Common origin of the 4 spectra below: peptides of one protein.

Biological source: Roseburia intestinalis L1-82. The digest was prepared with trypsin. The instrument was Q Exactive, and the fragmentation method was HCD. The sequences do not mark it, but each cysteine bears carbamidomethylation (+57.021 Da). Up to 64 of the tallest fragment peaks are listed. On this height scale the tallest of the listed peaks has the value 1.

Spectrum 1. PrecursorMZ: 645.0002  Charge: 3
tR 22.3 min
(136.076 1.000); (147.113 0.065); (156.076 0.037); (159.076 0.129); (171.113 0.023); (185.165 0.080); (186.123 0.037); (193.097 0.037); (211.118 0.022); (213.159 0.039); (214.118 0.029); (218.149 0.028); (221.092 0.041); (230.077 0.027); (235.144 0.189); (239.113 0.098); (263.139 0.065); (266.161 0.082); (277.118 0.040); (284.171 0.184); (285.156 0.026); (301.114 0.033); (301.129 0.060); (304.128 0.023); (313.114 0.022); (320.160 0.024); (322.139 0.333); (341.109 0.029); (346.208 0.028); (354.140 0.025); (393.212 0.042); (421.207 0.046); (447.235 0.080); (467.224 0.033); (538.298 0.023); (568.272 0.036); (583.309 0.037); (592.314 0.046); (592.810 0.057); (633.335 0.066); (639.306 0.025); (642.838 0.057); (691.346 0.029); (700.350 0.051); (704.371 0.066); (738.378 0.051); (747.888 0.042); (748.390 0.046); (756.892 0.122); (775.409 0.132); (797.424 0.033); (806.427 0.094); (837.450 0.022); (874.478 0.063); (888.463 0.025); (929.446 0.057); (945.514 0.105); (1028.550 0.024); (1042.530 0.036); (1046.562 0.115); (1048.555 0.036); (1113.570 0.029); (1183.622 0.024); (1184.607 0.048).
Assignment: TGYVIDTHTAVAASVYHK
Reliability: secure, 99%
Assignments:
(136.076 1.000) [imm. Y]; (147.113 0.065) [y1]; (156.076 0.037) [?]; (159.076 0.129) [b2]; (171.113 0.023) [internal-AV]; (185.165 0.080) [internal-VI-CO]; (186.123 0.037) [?]; (193.097 0.037) [internal-GY-CO]; (211.118 0.022) [internal-TH-CO]; (213.159 0.039) [internal-VI]; (214.118 0.029) [?]; (218.149 0.028) [?]; (221.092 0.041) [internal-GY]; (230.077 0.027) [?]; (235.144 0.189) [internal-YV-CO]; (239.113 0.098) [internal-TH]; (263.139 0.065) [internal-YV]; (266.161 0.082) [y2-H2O]; (277.118 0.040) [?]; (284.171 0.184) [y2]; (285.156 0.026) [?]; (301.114 0.033) [?]; (301.129 0.060) [internal-YH]; (304.128 0.023) [b3-H2O]; (313.114 0.022) [?]; (320.160 0.024) [internal-GYV]; (322.139 0.333) [b3]; (341.109 0.029) [?]; (346.208 0.028) [?]; (354.140 0.025) [internal-DTH]; (393.212 0.042) [a4]; (421.207 0.046) [b4]; (447.235 0.080) [y3]; (467.224 0.033) [internal-IDTH]; (538.298 0.023) [?]; (568.272 0.036) [?]; (583.309 0.037) [y11-H2O++]; (592.314 0.046) [y11++]; (592.810 0.057) [?]; (633.335 0.066) [y5]; (639.306 0.025) [?]; (642.838 0.057) [y12++]; (691.346 0.029) [y13-H2O++]; (700.350 0.051) [y13++]; (704.371 0.066) [y6]; (738.378 0.051) [?]; (747.888 0.042) [y14-H2O++]; (748.390 0.046) [y14-H2O++ iso1]; (756.892 0.122) [y14++]; (775.409 0.132) [y7]; (797.424 0.033) [y15-H2O++]; (806.427 0.094) [y15++]; (837.450 0.022) [?]; (874.478 0.063) [y8]; (888.463 0.025) [?]; (929.446 0.057) [?]; (945.514 0.105) [y9]; (1028.550 0.024) [y10-H2O]; (1042.530 0.036) [?]; (1046.562 0.115) [y10]; (1048.555 0.036) [?]; (1113.570 0.029) [?]; (1183.622 0.024) [y11]; (1184.607 0.048) [?].

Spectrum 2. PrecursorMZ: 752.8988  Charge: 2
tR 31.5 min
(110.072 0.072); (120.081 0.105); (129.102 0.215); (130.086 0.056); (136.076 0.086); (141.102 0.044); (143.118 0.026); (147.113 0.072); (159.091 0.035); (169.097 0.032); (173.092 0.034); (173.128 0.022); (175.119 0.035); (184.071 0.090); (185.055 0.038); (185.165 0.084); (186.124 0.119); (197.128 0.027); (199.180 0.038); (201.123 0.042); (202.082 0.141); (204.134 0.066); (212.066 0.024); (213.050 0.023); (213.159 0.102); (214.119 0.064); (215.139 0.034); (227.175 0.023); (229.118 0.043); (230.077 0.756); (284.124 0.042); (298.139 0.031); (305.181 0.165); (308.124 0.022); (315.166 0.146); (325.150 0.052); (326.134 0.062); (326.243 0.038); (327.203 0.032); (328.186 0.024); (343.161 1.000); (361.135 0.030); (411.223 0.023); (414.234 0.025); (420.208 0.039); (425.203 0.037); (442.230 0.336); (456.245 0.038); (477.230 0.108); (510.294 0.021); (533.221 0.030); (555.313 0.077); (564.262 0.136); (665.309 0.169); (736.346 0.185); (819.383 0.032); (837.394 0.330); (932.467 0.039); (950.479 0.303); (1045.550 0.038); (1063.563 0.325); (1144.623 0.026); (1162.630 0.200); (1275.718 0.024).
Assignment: NDIVILTATSGDTGK
Reliability: secure, 99%
Assignments:
(110.072 0.072) [?]; (120.081 0.105) [?]; (129.102 0.215) [y1-H2O]; (130.086 0.056) [y1-NH3]; (136.076 0.086) [?]; (141.102 0.044) [?]; (143.118 0.026) [?]; (147.113 0.072) [y1]; (159.091 0.035) [?]; (169.097 0.032) [?]; (173.092 0.034) [internal-TA]; (173.128 0.022) [?]; (175.119 0.035) [?]; (184.071 0.090) [?]; (185.055 0.038) [?]; (185.165 0.084) [internal-IV-CO]; (186.124 0.119) [y2-H2O]; (197.128 0.027) [internal-LT-H2O]; (199.180 0.038) [internal-IL-CO]; (201.123 0.042) [internal-DI-CO]; (202.082 0.141) [a2]; (204.134 0.066) [y2]; (212.066 0.024) [b2-H2O]; (213.050 0.023) [b2-NH3]; (213.159 0.102) [internal-IV]; (214.119 0.064) [?]; (215.139 0.034) [internal-LT]; (227.175 0.023) [internal-IL]; (229.118 0.043) [internal-DI]; (230.077 0.756) [b2]; (284.124 0.042) [?]; (298.139 0.031) [?]; (305.181 0.165) [y3]; (308.124 0.022) [?]; (315.166 0.146) [a3]; (325.150 0.052) [b3-H2O]; (326.134 0.062) [b3-NH3]; (326.243 0.038) [internal-IVI]; (327.203 0.032) [?]; (328.186 0.024) [internal-DIV]; (343.161 1.000) [b3]; (361.135 0.030) [internal-TSGD]; (411.223 0.023) [?]; (414.234 0.025) [a4]; (420.208 0.039) [y4]; (425.203 0.037) [b4-NH3]; (442.230 0.336) [b4]; (456.245 0.038) [?]; (477.230 0.108) [y5]; (510.294 0.021) [?]; (533.221 0.030) [?]; (555.313 0.077) [b5]; (564.262 0.136) [y6]; (665.309 0.169) [y7]; (736.346 0.185) [y8]; (819.383 0.032) [y9-H2O]; (837.394 0.330) [y9]; (932.467 0.039) [y10-H2O]; (950.479 0.303) [y10]; (1045.550 0.038) [y11-H2O]; (1063.563 0.325) [y11]; (1144.623 0.026) [y12-H2O]; (1162.630 0.200) [y12]; (1275.718 0.024) [y13].

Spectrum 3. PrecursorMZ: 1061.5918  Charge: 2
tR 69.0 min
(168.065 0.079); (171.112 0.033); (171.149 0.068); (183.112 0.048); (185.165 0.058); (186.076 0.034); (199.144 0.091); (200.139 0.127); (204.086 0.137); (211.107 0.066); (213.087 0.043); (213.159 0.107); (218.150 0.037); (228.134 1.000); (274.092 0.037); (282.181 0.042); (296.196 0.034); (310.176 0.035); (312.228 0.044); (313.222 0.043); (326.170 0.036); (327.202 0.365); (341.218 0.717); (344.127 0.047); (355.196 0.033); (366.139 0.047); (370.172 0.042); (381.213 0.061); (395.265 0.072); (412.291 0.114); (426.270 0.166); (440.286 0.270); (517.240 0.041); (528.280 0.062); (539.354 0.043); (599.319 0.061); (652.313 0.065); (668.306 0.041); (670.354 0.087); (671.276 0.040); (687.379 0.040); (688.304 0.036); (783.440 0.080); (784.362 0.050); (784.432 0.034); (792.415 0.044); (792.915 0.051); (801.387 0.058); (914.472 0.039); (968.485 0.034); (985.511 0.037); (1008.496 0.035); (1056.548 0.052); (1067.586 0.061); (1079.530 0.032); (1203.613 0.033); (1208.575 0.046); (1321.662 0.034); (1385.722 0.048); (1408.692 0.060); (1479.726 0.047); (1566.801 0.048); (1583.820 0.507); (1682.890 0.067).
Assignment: INIVVPTGNFGNILAAFYAK
Reliability: secure, 99%
Assignments:
(168.065 0.079) [?]; (171.112 0.033) [?]; (171.149 0.068) [internal-VV-CO]; (183.112 0.048) [?]; (185.165 0.058) [internal-IV-CO]; (186.076 0.034) [?]; (199.144 0.091) [internal-VV]; (200.139 0.127) [a2]; (204.086 0.137) [?]; (211.107 0.066) [b2-NH3]; (213.087 0.043) [?]; (213.159 0.107) [internal-IV]; (218.150 0.037) [y2]; (228.134 1.000) [b2]; (274.092 0.037) [?]; (282.181 0.042) [?]; (296.196 0.034) [internal-VVP]; (310.176 0.035) [?]; (312.228 0.044) [internal-IVV]; (313.222 0.043) [a3]; (326.170 0.036) [?]; (327.202 0.365) [internal-NIV]; (341.218 0.717) [b3]; (344.127 0.047) [?]; (355.196 0.033) [internal-VPTG]; (366.139 0.047) [?]; (370.172 0.042) [internal-PTGN]; (381.213 0.061) [y3]; (395.265 0.072) [?]; (412.291 0.114) [a4]; (426.270 0.166) [internal-NIVV]; (440.286 0.270) [b4]; (517.240 0.041) [internal-PTGNF]; (528.280 0.062) [y4]; (539.354 0.043) [b5]; (599.319 0.061) [y5]; (652.313 0.065) [?]; (668.306 0.041) [?]; (670.354 0.087) [y6]; (671.276 0.040) [?]; (687.379 0.040) [?]; (688.304 0.036) [?]; (783.440 0.080) [y7]; (784.362 0.050) [?]; (784.432 0.034) [?]; (792.415 0.044) [y15++]; (792.915 0.051) [y15++ iso1]; (801.387 0.058) [?]; (914.472 0.039) [?]; (968.485 0.034) [?]; (985.511 0.037) [?]; (1008.496 0.035) [?]; (1056.548 0.052) [?]; (1067.586 0.061) [y10]; (1079.530 0.032) [?]; (1203.613 0.033) [?]; (1208.575 0.046) [?]; (1321.662 0.034) [?]; (1385.722 0.048) [y13]; (1408.692 0.060) [?]; (1479.726 0.047) [?]; (1566.801 0.048) [y15-NH3]; (1583.820 0.507) [y15]; (1682.890 0.067) [y16].

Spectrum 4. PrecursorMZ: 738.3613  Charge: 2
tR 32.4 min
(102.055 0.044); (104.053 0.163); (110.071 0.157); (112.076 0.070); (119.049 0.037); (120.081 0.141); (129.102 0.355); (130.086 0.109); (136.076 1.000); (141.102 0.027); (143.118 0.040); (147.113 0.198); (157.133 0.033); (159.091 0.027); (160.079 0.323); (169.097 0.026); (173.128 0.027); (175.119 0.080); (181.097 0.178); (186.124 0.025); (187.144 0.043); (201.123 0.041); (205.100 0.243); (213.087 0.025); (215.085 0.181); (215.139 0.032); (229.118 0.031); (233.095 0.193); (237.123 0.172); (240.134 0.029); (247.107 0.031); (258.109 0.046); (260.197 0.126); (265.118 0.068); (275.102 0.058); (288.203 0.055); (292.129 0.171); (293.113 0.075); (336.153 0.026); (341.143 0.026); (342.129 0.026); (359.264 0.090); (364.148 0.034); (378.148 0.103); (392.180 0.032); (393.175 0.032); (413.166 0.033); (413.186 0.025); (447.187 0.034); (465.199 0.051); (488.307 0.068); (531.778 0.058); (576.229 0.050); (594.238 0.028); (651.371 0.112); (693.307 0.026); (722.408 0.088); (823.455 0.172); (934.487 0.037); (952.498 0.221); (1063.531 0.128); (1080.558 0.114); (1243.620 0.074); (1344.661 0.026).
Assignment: MTYQETAYEVLK
Reliability: secure, 99%
Assignments:
(102.055 0.044) [imm. E]; (104.053 0.163) [imm. M]; (110.071 0.157) [?]; (112.076 0.070) [?]; (119.049 0.037) [?]; (120.081 0.141) [?]; (129.102 0.355) [y1-H2O]; (130.086 0.109) [y1-NH3]; (136.076 1.000) [imm. Y]; (141.102 0.027) [?]; (143.118 0.040) [?]; (147.113 0.198) [y1]; (157.133 0.033) [?]; (159.091 0.027) [?]; (160.079 0.323) [?]; (169.097 0.026) [?]; (173.128 0.027) [?]; (175.119 0.080) [?]; (181.097 0.178) [?]; (186.124 0.025) [?]; (187.144 0.043) [?]; (201.123 0.041) [internal-EV-CO]; (205.100 0.243) [a2]; (213.087 0.025) [?]; (215.085 0.181) [b2-H2O]; (215.139 0.032) [?]; (229.118 0.031) [internal-EV]; (233.095 0.193) [b2]; (237.123 0.172) [internal-TY-CO]; (240.134 0.029) [?]; (247.107 0.031) [internal-TY-H2O]; (258.109 0.046) [internal-QE]; (260.197 0.126) [y2]; (265.118 0.068) [internal-TY]; (275.102 0.058) [internal-YE-H2O]; (288.203 0.055) [?]; (292.129 0.171) [internal-YQ]; (293.113 0.075) [internal-YE]; (336.153 0.026) [internal-TAY]; (341.143 0.026) [?]; (342.129 0.026) [?]; (359.264 0.090) [y3]; (364.148 0.034) [internal-AYE]; (378.148 0.103) [b3-H2O]; (392.180 0.032) [internal-YEV]; (393.175 0.032) [internal-TYQ]; (413.166 0.033) [?]; (413.186 0.025) [?]; (447.187 0.034) [?]; (465.199 0.051) [internal-ETAY]; (488.307 0.068) [y4]; (531.778 0.058) [y9-H2O++]; (576.229 0.050) [?]; (594.238 0.028) [?]; (651.371 0.112) [y5]; (693.307 0.026) [?]; (722.408 0.088) [y6]; (823.455 0.172) [y7]; (934.487 0.037) [y8-H2O]; (952.498 0.221) [y8]; (1063.531 0.128) [y9-NH3]; (1080.558 0.114) [y9]; (1243.620 0.074) [y10]; (1344.661 0.026) [y11].

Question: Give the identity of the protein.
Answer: Threonine synthase (thrC, C7GDG6).

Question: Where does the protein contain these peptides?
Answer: MTYQETAYEVLK (50-61), NDIVILTATSGDTGK (134-148), INIVVPTGNFGNILAAFYAK (260-279), TGYVIDTHTAVAASVYHK (391-408).

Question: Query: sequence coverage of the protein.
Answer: 65 of 496 amino acid residues (13%).